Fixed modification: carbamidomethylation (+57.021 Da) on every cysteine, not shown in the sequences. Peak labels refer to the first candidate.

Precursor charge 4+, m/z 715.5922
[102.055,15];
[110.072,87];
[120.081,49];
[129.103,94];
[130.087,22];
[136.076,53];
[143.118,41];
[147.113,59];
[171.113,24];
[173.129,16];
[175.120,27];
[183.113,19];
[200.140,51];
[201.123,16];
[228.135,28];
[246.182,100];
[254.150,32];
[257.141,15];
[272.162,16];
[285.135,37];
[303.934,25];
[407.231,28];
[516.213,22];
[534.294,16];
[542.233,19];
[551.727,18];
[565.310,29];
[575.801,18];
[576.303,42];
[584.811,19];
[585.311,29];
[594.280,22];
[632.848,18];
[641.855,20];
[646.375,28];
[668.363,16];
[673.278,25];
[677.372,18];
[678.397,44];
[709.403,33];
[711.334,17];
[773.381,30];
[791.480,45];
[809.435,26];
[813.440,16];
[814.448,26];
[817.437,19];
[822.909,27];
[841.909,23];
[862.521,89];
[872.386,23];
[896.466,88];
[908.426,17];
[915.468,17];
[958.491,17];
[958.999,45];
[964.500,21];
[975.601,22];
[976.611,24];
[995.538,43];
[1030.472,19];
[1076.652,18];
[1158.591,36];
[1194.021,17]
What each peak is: 147.113 (y1 +K); 246.182 (y2 +V); 817.437 (y7); 964.500 (y8 +F); 1158.591 (y10 +GH); 773.381 (y13++ +CNI); 822.909 (y14++ +V); 285.135 (b2 +HF); 542.233 (b4 +EQ); 673.278 (b5 +M); 516.213 (b8++ +KDD); 551.727 (b9++ +A); 129.103 (y1-H2O); 130.087 (y1-NH3); 257.141 (a2); 711.334 (p-NH3++++); 102.055 (immonium E); 110.072 (immonium H); 120.081 (immonium F)
Putative IDs:
1. HFEQMKDDAIVCNIGHFDVEIDVK [99%]
PTMs: only the fixed ones | Precursor neutral mass: 2858.340 Da

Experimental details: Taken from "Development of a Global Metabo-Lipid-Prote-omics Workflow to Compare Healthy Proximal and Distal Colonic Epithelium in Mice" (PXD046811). The sample analysed here came from Mus musculus. Sample details: genotype: wild type; health: healthy. Proteins were subjected to digestion with trypsin. Setup: Q Exactive HF-X, HCD.